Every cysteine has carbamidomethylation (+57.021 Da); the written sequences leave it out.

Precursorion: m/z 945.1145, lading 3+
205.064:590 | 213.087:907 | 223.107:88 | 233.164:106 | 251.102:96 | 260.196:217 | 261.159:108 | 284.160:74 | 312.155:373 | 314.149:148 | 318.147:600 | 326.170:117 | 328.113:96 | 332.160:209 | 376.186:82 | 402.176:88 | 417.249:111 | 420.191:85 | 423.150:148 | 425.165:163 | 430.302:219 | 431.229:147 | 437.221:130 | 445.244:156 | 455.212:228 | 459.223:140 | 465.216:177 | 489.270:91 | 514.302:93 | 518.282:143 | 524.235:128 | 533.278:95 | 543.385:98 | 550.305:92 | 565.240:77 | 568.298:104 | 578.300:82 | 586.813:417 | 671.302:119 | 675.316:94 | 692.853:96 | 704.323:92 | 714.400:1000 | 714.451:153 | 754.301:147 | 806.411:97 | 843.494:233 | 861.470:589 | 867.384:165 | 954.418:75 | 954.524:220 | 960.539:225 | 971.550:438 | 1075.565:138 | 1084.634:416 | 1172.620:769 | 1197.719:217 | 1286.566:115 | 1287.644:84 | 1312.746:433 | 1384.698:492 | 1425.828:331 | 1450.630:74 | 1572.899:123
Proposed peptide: YSGDPSFISFAGGYPDPDVFPVEELK
Confidence: very strong
Precursor mass error: +1.6 ppm | Matched intensity: 51% | Bonds covered: 15 of 25 | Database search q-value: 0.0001 | From protein: Aminotransferase, class I (COPRO5265_0556, B5Y814) | Protein positions: 25-50 | Protein's organism: Coprothermobacter proteolyticus | Neutral mass: 2832.322 Da | Residues whose order the peaks leave open: Y1-S2, G3-D4, P5-F7, F10-G13, P21-V22, L25-K26
Marked peaks: 223.107 a2+; 251.102 b2+; 260.196 y2+; 312.155 int. PDV; 314.149 int. PSF-H2O; 326.170 int. PVE; 328.113 int. DPD; 332.160 int. PSF; 423.150 b4+; 425.165 int. PDPD; 445.244 int. PSFI; 455.212 int. PVEE; 459.223 int. PDVF; 518.282 y4+; 524.235 int. PDPDV; 568.298 int. PVEEL; 578.300 y10-NH3++; 586.813 y10++; 671.302 int. PDPDVF; 692.853 y12++; 714.400 y6+; 754.301 b7+; 861.470 y7+; 867.384 b8+; 954.418 b9+; 960.539 y8+; 1075.565 y9+; 1172.620 y10+; 1286.566 b13+; 1287.644 y11+; 1384.698 y12+
Probably mixed in: GM[+15.9949]LFLDLIQEGNLGLIK/2 at m/z 945.53, with 205.064 b2+; 318.147 b3+; 430.302 y4+; 465.216 b4+; 543.385 y5+; 714.451 y7+; 806.411 b7+; 843.494 y8+; 971.550 y9+; 1084.634 y10+; 1197.719 y11+; 1312.746 y12+; 1425.828 y13+; 1572.899 y14+

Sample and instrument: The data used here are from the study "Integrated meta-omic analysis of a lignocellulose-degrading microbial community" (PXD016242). Experimental condition: organism: SEM1b microbial consortium (Ruminiclostridium thermocellum, Coprothermobacter proteolyticus, Methanothermobacter thermautotrophicus and others); material: cells from culture; medium: spruce cellulose medium; time: 18 h. The sample was digested using trypsin. The instrument in this experiment was Q Exactive; ions were fragmented by HCD.